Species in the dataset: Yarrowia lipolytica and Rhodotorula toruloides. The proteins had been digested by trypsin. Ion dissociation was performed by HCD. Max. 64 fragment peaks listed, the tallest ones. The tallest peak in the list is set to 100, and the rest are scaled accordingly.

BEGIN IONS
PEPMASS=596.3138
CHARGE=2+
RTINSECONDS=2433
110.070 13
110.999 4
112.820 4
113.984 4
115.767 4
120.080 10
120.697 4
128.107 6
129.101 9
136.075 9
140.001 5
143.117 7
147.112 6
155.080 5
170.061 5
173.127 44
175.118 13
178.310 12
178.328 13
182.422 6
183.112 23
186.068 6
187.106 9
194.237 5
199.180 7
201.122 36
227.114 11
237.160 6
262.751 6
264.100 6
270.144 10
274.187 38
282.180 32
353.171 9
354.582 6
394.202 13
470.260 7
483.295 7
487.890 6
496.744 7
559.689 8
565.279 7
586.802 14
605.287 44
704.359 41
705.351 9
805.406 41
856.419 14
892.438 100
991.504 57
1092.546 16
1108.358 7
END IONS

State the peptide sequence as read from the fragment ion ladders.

Precursor at m/z 596.3138 and 2+, hence neutral mass 1190.613 Da.

Beginning at water plus a proton (19.018), read the y ions from the C-terminus:
y1 175.118: +156.100 = R
y2 274.187: +99.069 = V
y? 605.287: +331.100 = a gap, not read here
y? 704.359: +99.072 = V
y? 805.406: +101.047 = T
y? 892.438: +87.032 = S
y? 991.504: +99.066 = V
y? 1092.546: +101.042 = T
Delta mass, final y ion to intact peptide (MH+): 99.07 = V

Combined: VTVSTV<gap 331.100>VR. These steps give only the mass of each gap.

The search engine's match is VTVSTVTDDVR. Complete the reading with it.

Gap 331.100 -> TDD (331.102)
Calculated mass 1190.614 Da; observed 1190.613 Da.

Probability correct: 99%
Ions assigned: y1 = 175.118, y2 = 274.187, y5 = 605.287, y6 = 704.359, y7 = 805.406, y8 = 892.438, y9 = 991.504, y10 = 1092.546, b2 = 201.122, y7-H2O^2 = 394.202, b2-H2O = 183.112, b3-H2O = 282.180, b5-H2O = 470.260, a2 = 173.127, internal VS = 187.106